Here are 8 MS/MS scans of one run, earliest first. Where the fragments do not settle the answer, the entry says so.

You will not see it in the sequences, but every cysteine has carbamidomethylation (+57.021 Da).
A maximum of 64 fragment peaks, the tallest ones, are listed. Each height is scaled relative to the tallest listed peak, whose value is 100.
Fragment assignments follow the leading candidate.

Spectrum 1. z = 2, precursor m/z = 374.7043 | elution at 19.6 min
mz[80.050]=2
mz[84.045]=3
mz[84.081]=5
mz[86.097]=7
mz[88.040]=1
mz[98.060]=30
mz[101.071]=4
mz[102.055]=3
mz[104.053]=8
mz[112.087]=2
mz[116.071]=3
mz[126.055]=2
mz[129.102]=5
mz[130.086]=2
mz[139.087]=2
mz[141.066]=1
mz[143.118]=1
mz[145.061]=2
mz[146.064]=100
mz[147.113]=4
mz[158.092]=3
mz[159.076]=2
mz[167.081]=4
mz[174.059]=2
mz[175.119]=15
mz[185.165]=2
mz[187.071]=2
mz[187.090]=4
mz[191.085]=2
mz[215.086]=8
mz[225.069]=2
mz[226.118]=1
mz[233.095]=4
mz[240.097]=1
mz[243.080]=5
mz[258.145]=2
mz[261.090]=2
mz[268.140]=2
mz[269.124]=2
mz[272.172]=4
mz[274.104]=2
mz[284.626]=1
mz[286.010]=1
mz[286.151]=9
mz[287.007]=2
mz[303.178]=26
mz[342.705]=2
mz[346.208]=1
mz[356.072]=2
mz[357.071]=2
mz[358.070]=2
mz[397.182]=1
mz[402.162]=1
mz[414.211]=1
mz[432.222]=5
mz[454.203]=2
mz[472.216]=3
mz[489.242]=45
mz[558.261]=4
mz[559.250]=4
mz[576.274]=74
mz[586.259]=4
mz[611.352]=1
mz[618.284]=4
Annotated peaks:
Imm-Q-NH3	84.045
Imm-K-NH3	84.081
Imm-L/I	86.097
Imm-Q	101.071
Imm-M	104.053
y1-H2O	129.102
y1-NH3	130.086
y1	147.113
a2	191.085
b3-CH4SO	226.118
y2-NH3	258.145
precursor-CH4SO(2+)	342.705
y3	346.208
Ranking:
* M[Oxidation]AAIAQK (leaning, 80%)
* something else (doubtful, 20%)
Precursor neutral mass: 747.394 Da

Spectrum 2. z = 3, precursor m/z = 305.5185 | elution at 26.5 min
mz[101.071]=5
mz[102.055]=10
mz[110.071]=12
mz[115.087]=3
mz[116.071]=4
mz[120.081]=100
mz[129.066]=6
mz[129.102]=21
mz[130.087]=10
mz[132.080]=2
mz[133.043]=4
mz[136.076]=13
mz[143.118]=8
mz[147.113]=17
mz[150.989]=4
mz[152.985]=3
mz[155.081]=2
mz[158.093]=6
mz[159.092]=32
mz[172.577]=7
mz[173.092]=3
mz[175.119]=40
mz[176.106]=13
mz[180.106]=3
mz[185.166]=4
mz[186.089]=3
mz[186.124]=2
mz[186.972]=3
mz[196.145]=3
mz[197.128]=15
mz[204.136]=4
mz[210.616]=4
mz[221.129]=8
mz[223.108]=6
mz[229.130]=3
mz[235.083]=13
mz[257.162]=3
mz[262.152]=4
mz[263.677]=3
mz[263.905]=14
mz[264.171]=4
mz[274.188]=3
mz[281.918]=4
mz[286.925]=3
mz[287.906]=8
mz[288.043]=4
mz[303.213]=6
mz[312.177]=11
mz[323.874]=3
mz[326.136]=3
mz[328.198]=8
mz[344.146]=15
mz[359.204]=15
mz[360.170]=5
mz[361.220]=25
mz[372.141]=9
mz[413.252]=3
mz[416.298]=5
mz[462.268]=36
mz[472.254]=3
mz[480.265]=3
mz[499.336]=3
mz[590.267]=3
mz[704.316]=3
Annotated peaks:
a1	101.071
Imm-E	102.055
y1-NH3	158.093
y1	175.119
y4-NH3(2+)	264.171
y2	303.213
y5-H2O(2+)	328.198
y3	416.298
Ranking:
* QIEQLKR (fairly confident, 85%)
* something else (doubtful, 15%)
Formula: C39H71N13O12 | Calculated mass: 913.5345 Da | Mass error: -0.9 ppm | Bond coverage: 3 of 6 | Precursor neutral mass: 913.534 Da

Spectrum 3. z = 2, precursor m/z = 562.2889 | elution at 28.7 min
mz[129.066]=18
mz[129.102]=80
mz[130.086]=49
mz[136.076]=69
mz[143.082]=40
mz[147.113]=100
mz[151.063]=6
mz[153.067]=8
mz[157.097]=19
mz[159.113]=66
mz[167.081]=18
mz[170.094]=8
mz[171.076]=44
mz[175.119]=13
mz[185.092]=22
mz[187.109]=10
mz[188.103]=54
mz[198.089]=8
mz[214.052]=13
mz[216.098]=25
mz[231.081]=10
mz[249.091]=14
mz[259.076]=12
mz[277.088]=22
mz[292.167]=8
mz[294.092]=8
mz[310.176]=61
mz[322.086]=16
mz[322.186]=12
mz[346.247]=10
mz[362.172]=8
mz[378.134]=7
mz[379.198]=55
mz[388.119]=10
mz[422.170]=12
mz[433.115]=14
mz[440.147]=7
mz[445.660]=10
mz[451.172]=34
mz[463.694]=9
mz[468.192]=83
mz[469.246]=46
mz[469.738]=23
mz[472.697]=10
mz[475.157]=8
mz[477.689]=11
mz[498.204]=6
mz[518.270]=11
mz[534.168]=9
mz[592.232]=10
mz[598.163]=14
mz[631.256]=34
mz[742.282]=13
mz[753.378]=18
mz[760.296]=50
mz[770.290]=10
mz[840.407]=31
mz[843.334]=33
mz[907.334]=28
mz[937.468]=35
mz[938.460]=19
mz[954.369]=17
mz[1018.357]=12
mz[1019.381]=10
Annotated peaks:
y1-H2O	129.102
y1-NH3	130.086
Imm-Y	136.076
y1	147.113
a2	159.113
b2	187.109
y3	346.247
y6	753.378
y7	840.407
y8	937.468
Ranking:
* SVPSYEDAKK (fairly confident, 90%)
Formula: C49H78N12O18 | Calculated mass: 1122.5557 Da | Mass error: +6.7 ppm | Bond coverage: 5 of 9 | Precursor neutral mass: 1122.563 Da

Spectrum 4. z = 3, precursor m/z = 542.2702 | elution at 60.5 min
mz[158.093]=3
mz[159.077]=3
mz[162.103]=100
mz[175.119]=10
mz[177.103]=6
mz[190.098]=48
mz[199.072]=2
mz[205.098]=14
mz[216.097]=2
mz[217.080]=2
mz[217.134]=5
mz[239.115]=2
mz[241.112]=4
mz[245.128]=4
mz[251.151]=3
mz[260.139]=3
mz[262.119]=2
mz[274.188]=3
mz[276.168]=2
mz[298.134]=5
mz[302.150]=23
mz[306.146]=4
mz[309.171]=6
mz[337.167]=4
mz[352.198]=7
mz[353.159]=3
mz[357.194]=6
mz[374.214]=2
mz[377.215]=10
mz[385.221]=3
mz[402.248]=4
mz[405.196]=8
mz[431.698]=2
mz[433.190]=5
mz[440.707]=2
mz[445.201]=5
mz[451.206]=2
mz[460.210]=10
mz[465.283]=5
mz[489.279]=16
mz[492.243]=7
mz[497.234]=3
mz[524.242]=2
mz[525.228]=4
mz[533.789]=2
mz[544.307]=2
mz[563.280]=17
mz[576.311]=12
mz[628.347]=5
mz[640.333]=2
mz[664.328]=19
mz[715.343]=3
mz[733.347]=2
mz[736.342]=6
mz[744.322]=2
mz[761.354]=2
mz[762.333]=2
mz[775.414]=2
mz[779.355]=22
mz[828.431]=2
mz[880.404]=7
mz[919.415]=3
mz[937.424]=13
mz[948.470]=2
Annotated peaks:
y1-NH3	158.093
y1	175.119
y2	274.188
b3	352.198
y3-NH3	385.221
y3	402.248
b4	465.283
y4	489.279
y5	576.311
b5	628.347
y6	736.342
b6	775.414
Ranking:
* LTHLYFNCSSQVR (confident, 99%)
Formula: C71H109N21O21S | Calculated mass: 1623.7828 Da | Mass error: +3.7 ppm | Bond coverage: 10 of 12 | Precursor neutral mass: 1623.789 Da

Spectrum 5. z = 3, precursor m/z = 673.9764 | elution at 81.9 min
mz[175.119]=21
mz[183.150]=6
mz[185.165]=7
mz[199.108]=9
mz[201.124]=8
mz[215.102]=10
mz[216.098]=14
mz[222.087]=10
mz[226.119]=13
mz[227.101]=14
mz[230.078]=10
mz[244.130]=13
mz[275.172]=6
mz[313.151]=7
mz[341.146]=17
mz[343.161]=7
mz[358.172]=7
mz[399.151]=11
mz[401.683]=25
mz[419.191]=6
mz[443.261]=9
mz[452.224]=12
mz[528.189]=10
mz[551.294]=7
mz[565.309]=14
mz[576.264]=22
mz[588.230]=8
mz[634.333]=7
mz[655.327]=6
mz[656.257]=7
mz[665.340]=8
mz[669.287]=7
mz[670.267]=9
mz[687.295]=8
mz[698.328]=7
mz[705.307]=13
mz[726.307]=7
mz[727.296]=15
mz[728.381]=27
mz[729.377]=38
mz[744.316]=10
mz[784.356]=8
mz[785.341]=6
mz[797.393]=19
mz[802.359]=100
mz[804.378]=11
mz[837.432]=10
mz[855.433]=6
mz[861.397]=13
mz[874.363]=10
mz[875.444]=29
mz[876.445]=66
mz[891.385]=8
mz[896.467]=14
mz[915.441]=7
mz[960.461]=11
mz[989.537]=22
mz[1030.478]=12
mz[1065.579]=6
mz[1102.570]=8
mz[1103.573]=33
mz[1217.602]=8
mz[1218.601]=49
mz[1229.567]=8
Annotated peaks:
b2	216.098
y2	275.172
internal PEGD	399.151
y7(2+)	401.683
internal DVGF	419.191
y5	576.264
b6	588.230
internal PEGDEQ	656.257
b7-H2O	669.287
b7-NH3	670.267
b7	687.295
y6	705.307
b8-H2O	726.307
b8-NH3	727.296
b8	744.316
y7	802.359
b9-NH3	874.363
b9	891.385
y8	915.441
y9	1030.478
Ranking:
* NTGAEDVGFVDIPEGDEQK (confident, 99%)
Formula: C85H130N22O35 | Calculated mass: 2018.9069 Da | Mass error: +0.2 ppm | Bond coverage: 11 of 18 | Precursor neutral mass: 2018.907 Da

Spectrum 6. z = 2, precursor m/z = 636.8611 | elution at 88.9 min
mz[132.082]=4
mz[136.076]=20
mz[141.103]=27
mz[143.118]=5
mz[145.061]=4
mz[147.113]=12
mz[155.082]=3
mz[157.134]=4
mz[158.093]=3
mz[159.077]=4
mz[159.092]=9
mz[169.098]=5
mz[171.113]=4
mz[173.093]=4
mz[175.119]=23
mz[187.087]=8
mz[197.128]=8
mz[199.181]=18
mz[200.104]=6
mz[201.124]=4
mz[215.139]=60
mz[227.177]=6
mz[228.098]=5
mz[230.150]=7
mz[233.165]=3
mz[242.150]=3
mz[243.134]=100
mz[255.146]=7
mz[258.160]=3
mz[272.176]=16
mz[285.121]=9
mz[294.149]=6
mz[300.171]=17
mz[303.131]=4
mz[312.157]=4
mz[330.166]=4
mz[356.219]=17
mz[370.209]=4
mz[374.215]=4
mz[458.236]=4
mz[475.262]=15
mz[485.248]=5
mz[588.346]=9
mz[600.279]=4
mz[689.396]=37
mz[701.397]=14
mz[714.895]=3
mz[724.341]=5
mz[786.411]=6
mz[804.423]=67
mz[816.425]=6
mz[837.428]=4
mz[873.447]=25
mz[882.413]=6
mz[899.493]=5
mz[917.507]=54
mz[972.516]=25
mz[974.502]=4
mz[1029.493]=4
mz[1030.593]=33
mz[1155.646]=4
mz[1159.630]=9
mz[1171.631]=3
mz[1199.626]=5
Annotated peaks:
y1-NH3	158.093
y1	175.119
internal II-CO	199.181
internal QA	200.104
a2	215.139
internal II	227.177
b2	243.134
internal IDT-H2O	312.157
internal IDT	330.166
b3	356.219
y3	374.215
y4-NH3	458.236
y4	475.262
y5	588.346
y6	689.396
y7-H2O	786.411
y7	804.423
y8	917.507
y9	1030.593
y10	1159.630
Ranking:
* IEIIDTITQAR (confident, 99%)
Formula: C55H97N15O19 | Calculated mass: 1271.7085 Da | Mass error: -0.7 ppm | Bond coverage: 9 of 10 | Precursor neutral mass: 1271.708 Da

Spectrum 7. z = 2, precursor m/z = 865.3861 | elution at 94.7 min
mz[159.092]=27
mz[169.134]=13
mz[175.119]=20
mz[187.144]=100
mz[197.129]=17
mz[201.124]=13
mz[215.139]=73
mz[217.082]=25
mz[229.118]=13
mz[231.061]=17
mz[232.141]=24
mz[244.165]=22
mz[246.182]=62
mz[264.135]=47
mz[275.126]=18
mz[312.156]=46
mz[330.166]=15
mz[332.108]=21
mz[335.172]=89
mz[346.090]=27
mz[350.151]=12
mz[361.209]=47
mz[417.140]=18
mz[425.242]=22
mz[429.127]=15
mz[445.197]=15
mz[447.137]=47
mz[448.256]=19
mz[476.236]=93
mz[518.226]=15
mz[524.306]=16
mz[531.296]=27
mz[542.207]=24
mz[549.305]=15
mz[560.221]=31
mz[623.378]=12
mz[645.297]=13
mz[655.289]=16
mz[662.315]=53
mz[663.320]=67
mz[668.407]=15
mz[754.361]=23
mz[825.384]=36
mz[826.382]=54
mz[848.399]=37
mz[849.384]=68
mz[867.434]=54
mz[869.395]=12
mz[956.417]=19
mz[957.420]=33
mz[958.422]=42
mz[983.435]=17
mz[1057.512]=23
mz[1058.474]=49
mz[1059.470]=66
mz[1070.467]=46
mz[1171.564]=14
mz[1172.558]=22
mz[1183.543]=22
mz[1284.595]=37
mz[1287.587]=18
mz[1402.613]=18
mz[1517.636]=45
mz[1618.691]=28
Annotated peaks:
Imm-W	159.092
a2	187.144
b2-H2O	197.129
b2	215.139
y2	246.182
b3-H2O	312.156
b3	330.166
internal TDD	332.108
internal DDD	346.090
y3	361.209
internal WDD	417.140
b4	445.197
internal TDDD	447.137
y4	476.236
b5-H2O	542.207
b5	560.221
b6-H2O	655.289
y5	662.315
y6	825.384
y7	956.417
Ranking:
* ITDDDLTMYWDDVK (confident, 99%)
Formula: C76H112N16O28S | Calculated mass: 1728.7553 Da | Mass error: +1.4 ppm | Bond coverage: 10 of 13 | Precursor neutral mass: 1728.758 Da

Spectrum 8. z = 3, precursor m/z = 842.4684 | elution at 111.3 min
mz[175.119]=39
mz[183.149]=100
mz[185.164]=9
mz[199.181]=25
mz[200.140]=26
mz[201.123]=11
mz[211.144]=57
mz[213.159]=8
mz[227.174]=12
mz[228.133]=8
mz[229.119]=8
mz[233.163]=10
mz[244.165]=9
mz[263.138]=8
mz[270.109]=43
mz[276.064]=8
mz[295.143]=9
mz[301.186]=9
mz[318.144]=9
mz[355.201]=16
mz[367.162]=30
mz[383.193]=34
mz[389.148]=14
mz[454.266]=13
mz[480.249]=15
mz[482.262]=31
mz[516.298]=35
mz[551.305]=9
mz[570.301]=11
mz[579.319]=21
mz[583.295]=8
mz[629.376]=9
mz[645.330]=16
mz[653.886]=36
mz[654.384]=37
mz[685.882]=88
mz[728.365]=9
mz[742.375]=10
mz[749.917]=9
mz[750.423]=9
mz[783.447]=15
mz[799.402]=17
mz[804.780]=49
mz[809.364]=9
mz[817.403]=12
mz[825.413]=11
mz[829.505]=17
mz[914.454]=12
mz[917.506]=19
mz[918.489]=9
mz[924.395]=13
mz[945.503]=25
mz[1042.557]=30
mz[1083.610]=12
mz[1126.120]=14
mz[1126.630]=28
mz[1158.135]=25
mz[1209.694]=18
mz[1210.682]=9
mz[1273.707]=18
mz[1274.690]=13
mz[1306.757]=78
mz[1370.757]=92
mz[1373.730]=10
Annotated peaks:
y1	175.119
a2	183.149
b2	211.144
internal PGD	270.109
internal TAK	301.186
internal PPGD	367.162
internal PGDL	383.193
b5	480.249
internal PGDLV	482.262
y4	516.298
internal PPGDLV	579.319
y5	629.376
internal PGDLVY	645.330
y12-CH4SO(2+)	653.886
y12-CH4SO(2+)+i	654.384
y12(2+)	685.882
y22(3+)	804.780
y7	829.505
y16(2+)	917.506
y21(2+)	1158.135
y11	1273.707
y12-CH4SO	1306.757
y12	1370.757
Ranking:
* LPPGDLVYTAKPPSM[Oxidation]LSLIPLMR (fairly confident, 90%)
Formula: C116H193N27O31S2 | Calculated mass: 2524.3797 Da | Mass error: +1.4 ppm | Bond coverage: 10 of 22 | Precursor neutral mass: 2524.383 Da

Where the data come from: In terms of species, the sample is from Bombyx mori. Proteins were subjected to digestion with trypsin. Instrument used: Orbitrap Exploris 480. Fragmentation used: HCD.